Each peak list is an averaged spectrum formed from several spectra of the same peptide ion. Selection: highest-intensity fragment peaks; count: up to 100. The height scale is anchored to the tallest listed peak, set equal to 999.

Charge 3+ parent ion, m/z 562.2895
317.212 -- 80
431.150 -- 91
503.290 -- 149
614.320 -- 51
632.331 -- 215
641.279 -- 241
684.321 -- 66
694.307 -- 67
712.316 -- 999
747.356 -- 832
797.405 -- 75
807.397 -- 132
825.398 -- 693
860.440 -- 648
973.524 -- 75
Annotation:
- y3, 317.212
- y4, 503.290
- y5, 632.331
- y6, 747.356
- y7, 860.440
- y8, 973.524
- y15(2+), 807.397
- b7, 641.279
- b8, 712.316
- b9, 825.398
- y5-H2O, 614.320
- b8-H2O, 694.307
- a8, 684.321
- a9, 797.405
- int. DEW, 431.150
Sequence: AGDKPGDALLDEWLGK
Confidence: 99%
Elemental formula: C75H117N19O25 | Intensity explained: 100%

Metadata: In terms of species, the sample is from Zea mays. Dissociation method: CID.